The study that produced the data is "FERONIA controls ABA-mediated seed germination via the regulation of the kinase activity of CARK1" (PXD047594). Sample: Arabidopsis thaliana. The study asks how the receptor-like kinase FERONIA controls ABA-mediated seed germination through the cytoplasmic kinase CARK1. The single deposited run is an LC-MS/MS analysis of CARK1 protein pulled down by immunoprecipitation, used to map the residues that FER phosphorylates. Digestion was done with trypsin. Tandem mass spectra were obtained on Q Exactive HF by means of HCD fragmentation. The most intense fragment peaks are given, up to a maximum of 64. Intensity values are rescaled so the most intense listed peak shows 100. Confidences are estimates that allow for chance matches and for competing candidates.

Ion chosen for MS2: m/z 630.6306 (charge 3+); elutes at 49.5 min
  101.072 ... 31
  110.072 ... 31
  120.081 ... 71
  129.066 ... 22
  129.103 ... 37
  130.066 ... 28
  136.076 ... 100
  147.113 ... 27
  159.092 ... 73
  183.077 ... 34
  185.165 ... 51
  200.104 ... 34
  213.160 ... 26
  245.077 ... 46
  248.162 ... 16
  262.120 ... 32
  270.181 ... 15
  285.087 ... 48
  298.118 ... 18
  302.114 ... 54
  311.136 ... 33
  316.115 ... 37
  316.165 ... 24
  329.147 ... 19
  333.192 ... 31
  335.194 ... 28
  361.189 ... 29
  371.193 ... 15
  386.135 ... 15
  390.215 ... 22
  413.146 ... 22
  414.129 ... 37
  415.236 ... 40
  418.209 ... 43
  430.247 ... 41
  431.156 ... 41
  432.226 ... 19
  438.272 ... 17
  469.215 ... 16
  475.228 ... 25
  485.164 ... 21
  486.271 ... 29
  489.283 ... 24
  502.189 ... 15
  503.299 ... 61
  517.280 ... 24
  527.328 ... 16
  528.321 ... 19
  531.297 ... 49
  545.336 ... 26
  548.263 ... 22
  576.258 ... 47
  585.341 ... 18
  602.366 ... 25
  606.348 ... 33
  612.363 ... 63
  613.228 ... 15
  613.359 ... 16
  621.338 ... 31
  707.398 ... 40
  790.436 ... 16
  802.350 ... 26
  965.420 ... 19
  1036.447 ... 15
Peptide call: FGYHAPEYAM(ox)TGTLSTK, probability 0.99
Modifications: oxidation on M10
Cleavages seen: 9 of 16
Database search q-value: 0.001
Protein: Receptor-like cytoplasmic kinase 1 (CARK1, Q9LUT0)
Protein positions: 240-256
Termini: one end was not made by the enzyme
Order not shown by the fragments: F1-A5, P6-E7, G12-L14
Fragment assignments: 110.072 H immonium | 120.081 F immonium | 129.103 y1-H2O | 136.076 Y immonium | 147.113 y1 | 248.162 y2 | 335.194 y3 | 548.263 a5 | 576.258 b5 | 606.348 y6 | 707.398 y7 | 790.436 y8-CH4SO | 802.350 b7 | 965.420 b8 | 1036.447 b9